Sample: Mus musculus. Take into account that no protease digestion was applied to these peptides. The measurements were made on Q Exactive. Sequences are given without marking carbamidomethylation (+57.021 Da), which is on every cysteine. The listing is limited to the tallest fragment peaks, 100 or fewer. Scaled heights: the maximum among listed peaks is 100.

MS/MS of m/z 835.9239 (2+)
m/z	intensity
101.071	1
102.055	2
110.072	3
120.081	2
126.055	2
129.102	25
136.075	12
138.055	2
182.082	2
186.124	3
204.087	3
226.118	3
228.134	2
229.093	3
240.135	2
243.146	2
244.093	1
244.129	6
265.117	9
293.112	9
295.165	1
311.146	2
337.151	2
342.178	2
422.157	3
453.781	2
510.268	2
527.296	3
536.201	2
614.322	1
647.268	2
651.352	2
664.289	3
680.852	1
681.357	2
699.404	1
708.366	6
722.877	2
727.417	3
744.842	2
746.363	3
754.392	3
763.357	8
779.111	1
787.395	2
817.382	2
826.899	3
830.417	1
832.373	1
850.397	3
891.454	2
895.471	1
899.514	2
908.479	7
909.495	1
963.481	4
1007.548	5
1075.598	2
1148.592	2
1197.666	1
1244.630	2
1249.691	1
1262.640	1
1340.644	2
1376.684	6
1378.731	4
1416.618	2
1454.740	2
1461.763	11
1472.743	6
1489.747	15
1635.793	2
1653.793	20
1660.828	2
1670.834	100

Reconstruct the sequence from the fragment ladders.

The precursor at m/z 835.9239, charge 2+, has a neutral mass of 1669.833 Da.

y ladder (C-terminus first), start = water + proton (19.018):
y1 182.082: +163.064 = Y
y2 295.165: +113.083 = L/I
y ion 651.352: +356.187 = a gap of unknown composition
y ion 708.366: +57.014 = G
y ion 908.479: +200.113 = possibly L/I + S, or T + V
y ion 1007.548: +99.069 = V
y ion 1249.691: +242.143 = possibly E + L/I, or K + N
y ion 1378.731: +129.040 = E
What is left from the last y ion to MH+: 292.11 = possibly E + Y

Reading from the N-terminal end, the b series starts at a proton (1.007):
b2 293.112: +292.105 = possibly E + Y
b3 422.157: +129.045 = E
b4 536.201: +114.044 = N
b5 664.289: +128.088 = K
b6 763.357: +99.068 = V
b7 850.397: +87.040 = S
b8 963.481: +113.084 = L/I
b10 1148.592: +185.111 = possibly G + K
b11 1262.640: +114.048 = N
b12 1376.684: +114.044 = N
Difference between MH+ less water and the last b ion: 276.15 = possibly L/I + Y

The complement of y 651.352 lies 128.10 from b 1148.592: K

These singly charged ions give only part of the sequence: [gap 292.105]ENKVSLGKNNLY. Any L could be I.

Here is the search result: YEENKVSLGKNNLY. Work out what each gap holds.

292.105 = YE (calculated 292.106)
Calculated mass 1669.831 Da; observed 1669.833 Da.

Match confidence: high
Fragment matches: 1670.83 = parent, 1489.75 = b13, 136.08 = imm. Y, 1461.76 = a13, 293.11 = b2, 265.12 = a2, 763.36 = b6, 908.48 = y8, 1376.68 = b12, 1472.74 = b13-NH3, 708.37 = y6, 1007.55 = y9, 1378.73 = y12, 963.48 = b8, 850.40 = b7, 664.29 = b5, 754.39 = y13^2, 422.16 = b3, 536.20 = b4, 182.08 = y1, 681.36 = y12-NH3^2, 342.18 = internal-NNL, 1244.63 = b11-H2O, 651.35 = y5, 1148.59 = b10, 102.06 = imm. E, 891.45 = y8-NH3, 647.27 = b5-NH3, 1262.64 = b11, 680.85 = y12-H2O^2, 832.37 = b7-H2O, 1249.69 = y11, 295.17 = y2